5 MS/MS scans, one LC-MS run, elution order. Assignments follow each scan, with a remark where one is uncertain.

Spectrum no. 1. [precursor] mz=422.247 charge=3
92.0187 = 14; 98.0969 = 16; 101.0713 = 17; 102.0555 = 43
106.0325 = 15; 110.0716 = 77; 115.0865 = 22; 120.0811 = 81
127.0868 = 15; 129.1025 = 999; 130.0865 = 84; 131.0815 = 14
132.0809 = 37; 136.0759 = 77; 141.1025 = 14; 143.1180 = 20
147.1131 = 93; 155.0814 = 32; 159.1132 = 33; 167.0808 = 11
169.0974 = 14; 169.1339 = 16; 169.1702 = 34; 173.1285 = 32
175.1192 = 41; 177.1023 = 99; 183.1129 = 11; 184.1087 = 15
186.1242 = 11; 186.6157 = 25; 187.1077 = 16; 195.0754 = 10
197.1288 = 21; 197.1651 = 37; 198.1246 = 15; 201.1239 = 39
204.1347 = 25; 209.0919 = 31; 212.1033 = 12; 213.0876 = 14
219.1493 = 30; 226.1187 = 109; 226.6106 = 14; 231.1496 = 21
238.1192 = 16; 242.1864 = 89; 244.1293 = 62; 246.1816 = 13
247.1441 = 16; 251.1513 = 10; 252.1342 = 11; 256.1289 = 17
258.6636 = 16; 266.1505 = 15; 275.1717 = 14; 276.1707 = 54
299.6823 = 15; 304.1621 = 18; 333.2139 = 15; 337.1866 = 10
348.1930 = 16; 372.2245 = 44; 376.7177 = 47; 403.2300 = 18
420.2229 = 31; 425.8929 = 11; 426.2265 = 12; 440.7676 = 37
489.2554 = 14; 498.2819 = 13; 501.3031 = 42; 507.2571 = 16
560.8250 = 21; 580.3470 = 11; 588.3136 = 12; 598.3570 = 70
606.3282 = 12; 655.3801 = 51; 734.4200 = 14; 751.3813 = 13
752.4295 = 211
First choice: (+57.02)-VLDKPGPPASVK
Match confidence: 0.75
Annotation: 127.0868 = internal PG-CO, 129.1025 = a(1), 130.0865 = y(1)-NH3, 141.1025 = internal PA-CO, 147.1131 = y(1), 155.0814 = internal PG, 159.1132 = internal SV-CO, 169.0974 = internal PA, 187.1077 = internal SV, 238.1192 = internal PAS-H2O, 242.1864 = a(2), 244.1293 = internal DK, 246.1816 = y(2), 252.1342 = internal PGP, 256.1289 = internal PAS, 266.1505 = internal PPA, 299.6823 = y(6)^2, 333.2139 = y(3), 376.7177 = y(8)^2, 420.2229 = internal PGPPA, 440.7676 = y(9)^2, 498.2819 = y(10)^2, 501.3031 = y(5), 507.2571 = internal PGPPAS, 580.3470 = y(6)-H2O, 598.3570 = y(6), 655.3801 = y(7), 734.4200 = y(8)-H2O, 752.4295 = y(8)

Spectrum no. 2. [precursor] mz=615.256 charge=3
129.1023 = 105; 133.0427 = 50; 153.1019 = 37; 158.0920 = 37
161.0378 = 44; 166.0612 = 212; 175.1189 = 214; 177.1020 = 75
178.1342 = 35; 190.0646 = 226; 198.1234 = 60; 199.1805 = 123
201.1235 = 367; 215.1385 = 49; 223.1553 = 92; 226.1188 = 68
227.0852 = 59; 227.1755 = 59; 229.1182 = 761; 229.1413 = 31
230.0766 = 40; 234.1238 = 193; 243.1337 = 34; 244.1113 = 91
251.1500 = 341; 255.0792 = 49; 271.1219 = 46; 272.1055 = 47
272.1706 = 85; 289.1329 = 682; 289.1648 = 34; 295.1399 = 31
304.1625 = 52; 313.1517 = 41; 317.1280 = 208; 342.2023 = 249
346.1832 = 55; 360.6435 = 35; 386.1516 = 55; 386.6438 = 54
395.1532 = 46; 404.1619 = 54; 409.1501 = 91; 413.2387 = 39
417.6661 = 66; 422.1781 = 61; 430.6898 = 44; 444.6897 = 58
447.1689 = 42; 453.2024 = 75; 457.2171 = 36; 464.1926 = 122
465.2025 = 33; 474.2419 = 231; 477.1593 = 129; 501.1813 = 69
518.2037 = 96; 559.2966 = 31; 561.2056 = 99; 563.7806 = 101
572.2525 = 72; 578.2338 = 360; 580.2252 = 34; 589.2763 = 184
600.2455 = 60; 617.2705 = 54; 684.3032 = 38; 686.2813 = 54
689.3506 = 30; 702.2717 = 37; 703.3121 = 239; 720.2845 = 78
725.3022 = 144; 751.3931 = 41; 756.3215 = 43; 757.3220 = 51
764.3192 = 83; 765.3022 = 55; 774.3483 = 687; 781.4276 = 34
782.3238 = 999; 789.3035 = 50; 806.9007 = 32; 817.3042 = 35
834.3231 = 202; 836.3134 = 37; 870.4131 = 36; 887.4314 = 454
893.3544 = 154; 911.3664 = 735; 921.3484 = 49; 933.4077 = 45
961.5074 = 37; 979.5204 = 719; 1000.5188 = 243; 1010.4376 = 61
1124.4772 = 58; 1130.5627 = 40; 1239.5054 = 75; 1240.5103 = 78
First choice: (+57.02)-C(+57.02)VC(+57.02)KDNVEGFNC(+57.02)ER
Match confidence: 0.70
Annotation: 133.0427 = C(cam) immonium, 158.0920 = y(1)-NH3, 175.1189 = y(1), 190.0646 = a(1), 289.1329 = a(2), 304.1625 = y(2), 317.1280 = b(2), 360.6435 = b(5)^2, 404.1619 = internal C(+57.02)KD, 409.1501 = b(6)-NH3^2, 417.6661 = b(6)^2, 447.1689 = y(3)-NH3, 464.1926 = y(3), 477.1593 = b(3), 518.2037 = internal C(+57.02)KDN, 561.2056 = y(4)-NH3, 578.2338 = y(4), 684.3032 = y(11)^2, 702.2717 = b(5)-H2O, 720.2845 = b(5), 725.3022 = y(5), 764.3192 = y(12)^2, 765.3022 = y(6)-NH3, 782.3238 = y(6), 817.3042 = b(6)-NH3, 834.3231 = b(6), 893.3544 = y(7)-H2O, 911.3664 = y(7), 1010.4376 = y(8), 1124.4772 = y(9), 1239.5054 = y(10), 1240.5103 = y(10) iso1

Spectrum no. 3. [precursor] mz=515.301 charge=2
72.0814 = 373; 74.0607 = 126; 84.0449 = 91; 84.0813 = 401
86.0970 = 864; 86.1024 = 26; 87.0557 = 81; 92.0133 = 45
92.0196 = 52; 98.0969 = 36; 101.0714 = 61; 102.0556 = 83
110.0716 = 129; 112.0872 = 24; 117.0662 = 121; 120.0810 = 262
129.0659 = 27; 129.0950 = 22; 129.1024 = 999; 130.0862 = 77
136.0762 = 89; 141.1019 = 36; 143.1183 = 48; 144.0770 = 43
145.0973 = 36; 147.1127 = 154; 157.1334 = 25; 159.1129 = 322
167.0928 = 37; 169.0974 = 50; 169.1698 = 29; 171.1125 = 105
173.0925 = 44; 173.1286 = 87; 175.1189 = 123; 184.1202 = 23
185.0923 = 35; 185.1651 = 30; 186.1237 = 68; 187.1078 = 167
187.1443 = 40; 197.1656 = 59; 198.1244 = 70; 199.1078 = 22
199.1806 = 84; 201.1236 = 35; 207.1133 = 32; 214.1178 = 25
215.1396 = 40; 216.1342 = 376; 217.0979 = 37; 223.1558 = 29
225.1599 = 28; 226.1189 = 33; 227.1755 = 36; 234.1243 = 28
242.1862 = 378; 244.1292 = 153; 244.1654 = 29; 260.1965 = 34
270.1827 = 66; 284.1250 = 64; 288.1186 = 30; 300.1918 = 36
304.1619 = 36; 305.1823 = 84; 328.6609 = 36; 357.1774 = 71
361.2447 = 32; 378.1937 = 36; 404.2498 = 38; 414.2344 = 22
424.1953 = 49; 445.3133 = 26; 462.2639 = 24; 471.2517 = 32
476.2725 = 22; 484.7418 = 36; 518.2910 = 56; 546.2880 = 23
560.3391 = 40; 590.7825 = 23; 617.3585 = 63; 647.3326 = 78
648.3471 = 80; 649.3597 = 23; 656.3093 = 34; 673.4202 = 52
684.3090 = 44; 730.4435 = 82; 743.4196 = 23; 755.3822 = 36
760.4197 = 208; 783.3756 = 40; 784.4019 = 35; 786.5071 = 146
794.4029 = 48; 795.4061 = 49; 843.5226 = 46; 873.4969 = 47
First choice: (+57.02)-VIIENVGTK
Match confidence: 0.75
Annotation: 72.0814 = V immonium, 74.0607 = T immonium, 84.0449 = E-H2O immonium, 84.0813 = K-NH3 immonium, 86.0970 = L/I immonium, 87.0557 = N immonium, 102.0556 = E immonium, 129.1024 = a(1), 130.0862 = y(1)-NH3, 147.1127 = y(1), 242.1862 = a(2), 270.1827 = b(2), 305.1823 = y(3), 357.1774 = internal IEN, 404.2498 = y(4), 518.2910 = y(5), 647.3326 = y(6), 760.4197 = y(7), 873.4969 = y(8)

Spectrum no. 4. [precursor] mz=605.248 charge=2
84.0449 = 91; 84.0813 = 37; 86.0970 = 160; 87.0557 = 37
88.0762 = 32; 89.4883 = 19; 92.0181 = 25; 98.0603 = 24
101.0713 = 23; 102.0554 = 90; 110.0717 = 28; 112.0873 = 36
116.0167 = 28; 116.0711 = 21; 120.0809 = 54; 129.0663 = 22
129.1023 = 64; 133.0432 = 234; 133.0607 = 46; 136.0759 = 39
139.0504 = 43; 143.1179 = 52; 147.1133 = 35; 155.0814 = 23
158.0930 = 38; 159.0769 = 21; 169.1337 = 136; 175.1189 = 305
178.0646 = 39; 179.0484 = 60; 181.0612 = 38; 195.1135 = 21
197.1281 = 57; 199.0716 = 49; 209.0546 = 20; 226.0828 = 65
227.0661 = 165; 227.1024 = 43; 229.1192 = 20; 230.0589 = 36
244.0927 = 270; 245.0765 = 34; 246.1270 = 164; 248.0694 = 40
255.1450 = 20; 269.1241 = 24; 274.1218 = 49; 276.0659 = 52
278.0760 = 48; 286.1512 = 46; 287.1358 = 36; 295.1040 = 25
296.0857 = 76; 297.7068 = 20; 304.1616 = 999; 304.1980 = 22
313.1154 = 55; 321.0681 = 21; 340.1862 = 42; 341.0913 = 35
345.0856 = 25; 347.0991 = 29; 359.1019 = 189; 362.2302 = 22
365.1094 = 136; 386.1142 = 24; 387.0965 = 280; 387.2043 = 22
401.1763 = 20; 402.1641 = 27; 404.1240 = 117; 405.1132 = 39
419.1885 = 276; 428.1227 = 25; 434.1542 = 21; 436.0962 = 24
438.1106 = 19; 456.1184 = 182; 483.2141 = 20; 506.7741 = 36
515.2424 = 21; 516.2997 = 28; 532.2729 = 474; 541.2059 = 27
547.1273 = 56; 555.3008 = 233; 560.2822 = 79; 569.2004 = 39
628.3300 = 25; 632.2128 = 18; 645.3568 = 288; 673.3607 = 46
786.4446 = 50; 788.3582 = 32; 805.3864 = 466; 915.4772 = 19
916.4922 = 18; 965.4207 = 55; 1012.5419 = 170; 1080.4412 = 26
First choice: EN(+0.98)C(+57.02)C(+57.02)ILDER
Match confidence: 0.98
Explained intensity: 58%
From protein: Fibrinogen gamma chain (FGG, A0A8D1JIK3)
Protein's organism: Sus scrofa
Annotation: 84.0449 = E-H2O immonium, 86.0970 = L/I immonium, 102.0554 = a(1), 112.0873 = R-NH3 immonium, 133.0432 = C(cam) immonium, 158.0930 = y(1)-NH3, 175.1189 = y(1), 227.0661 = b(2)-H2O, 229.1192 = internal LD, 245.0765 = b(2), 246.1270 = internal C(+57.02)I-CO, 248.0694 = internal N(+0.98)C(+57.02)-CO, 274.1218 = internal C(+57.02)I, 276.0659 = internal N(+0.98)C(+57.02), 286.1512 = y(2)-H2O, 287.1358 = y(2)-NH3, 304.1616 = y(2), 321.0681 = internal C(+57.02)C(+57.02), 387.0965 = b(3)-H2O, 387.2043 = internal C(+57.02)IL, 401.1763 = y(3)-H2O, 402.1641 = y(3)-NH3, 419.1885 = y(3), 434.1542 = internal C(+57.02)C(+57.02)I, 436.0962 = internal N(+0.98)C(+57.02)C(+57.02), 483.2141 = y(7)^2, 515.2424 = y(4)-NH3, 532.2729 = y(4), 547.1273 = b(4)-H2O, 628.3300 = y(5)-NH3, 645.3568 = y(5), 788.3582 = y(6)-NH3, 805.3864 = y(6), 965.4207 = y(7), 1080.4412 = y(8)

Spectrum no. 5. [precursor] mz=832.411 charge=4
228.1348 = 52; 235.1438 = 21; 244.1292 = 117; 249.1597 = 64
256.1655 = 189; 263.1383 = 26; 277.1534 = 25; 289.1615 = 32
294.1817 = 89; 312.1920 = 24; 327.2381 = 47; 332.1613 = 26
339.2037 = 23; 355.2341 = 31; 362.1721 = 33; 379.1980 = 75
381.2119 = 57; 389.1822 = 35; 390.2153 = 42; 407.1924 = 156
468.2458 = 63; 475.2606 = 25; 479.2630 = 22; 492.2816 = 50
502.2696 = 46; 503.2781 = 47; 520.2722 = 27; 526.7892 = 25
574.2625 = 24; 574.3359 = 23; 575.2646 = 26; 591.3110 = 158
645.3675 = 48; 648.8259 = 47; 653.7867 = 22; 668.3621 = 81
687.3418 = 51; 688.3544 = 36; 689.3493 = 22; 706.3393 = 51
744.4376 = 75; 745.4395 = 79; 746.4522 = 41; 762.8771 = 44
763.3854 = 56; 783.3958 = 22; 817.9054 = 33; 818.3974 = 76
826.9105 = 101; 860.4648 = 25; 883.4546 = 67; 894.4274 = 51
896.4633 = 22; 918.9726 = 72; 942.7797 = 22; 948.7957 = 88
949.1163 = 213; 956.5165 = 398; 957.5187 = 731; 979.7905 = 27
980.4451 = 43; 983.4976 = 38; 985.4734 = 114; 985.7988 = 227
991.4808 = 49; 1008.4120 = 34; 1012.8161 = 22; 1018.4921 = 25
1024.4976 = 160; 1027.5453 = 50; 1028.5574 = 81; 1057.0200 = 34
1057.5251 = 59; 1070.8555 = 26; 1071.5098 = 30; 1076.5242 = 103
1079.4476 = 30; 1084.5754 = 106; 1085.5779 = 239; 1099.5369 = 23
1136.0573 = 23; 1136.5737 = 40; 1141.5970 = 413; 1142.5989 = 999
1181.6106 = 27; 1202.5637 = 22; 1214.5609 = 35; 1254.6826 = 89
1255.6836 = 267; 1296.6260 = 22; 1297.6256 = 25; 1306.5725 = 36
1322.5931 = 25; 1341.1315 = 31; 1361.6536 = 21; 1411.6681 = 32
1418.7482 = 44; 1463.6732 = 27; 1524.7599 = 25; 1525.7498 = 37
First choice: VGVVQYSH(+57.02)EGTFEAIQLDDERIDSLSSFK
Match confidence: 0.65
Not ruled out: VGVVQYSHE(+57.02)GTFEAIQLDDERIDSLSSFK 0.05
The site of the modification is ambiguous.
Annotation, assuming the first: 256.1655 = b(3), 277.1534 = y(2)-NH3, 294.1817 = y(2), 327.2381 = a(4), 355.2341 = b(4), 381.2119 = y(3), 468.2458 = y(4), 526.7892 = y(9)^2, 591.3110 = y(10)^2, 648.8259 = y(11)^2, 668.3621 = y(6), 706.3393 = y(12)^2, 762.8771 = y(13)^2, 763.3854 = y(13)^2 iso1, 783.3958 = y(7), 817.9054 = y(14)-H2O^2, 818.3974 = y(14)-NH3^2, 826.9105 = y(14)^2, 883.4546 = y(15)^2, 894.4274 = y(23)^3, 896.4633 = y(8), 918.9726 = y(16)^2, 948.7957 = y(24)^3, 983.4976 = y(17)^2, 991.4808 = y(25)^3, 1024.4976 = y(26)^3, 1057.0200 = y(18)^2, 1057.5251 = y(27)^3, 1076.5242 = y(28)^3, 1136.0573 = y(20)^2, 1181.6106 = y(10), 1214.5609 = b(11), 1296.6260 = y(11), 1297.6256 = y(22)^2, 1341.1315 = y(23)^2, 1361.6536 = b(12), 1411.6681 = y(12), 1524.7599 = y(13)

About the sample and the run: The specimen is from Sus scrofa domesticus. Porcine hearts decellularized and processed to ECM hydrogel; bottom-up proteomics digestion; LC-MS/MS on Q Exactive HF. Sample conditions: material: decellularized heart extracellular matrix hydrogel. Cleaved with trypsin. Fragmentation by HCD; spectra measured on Q Exactive HF.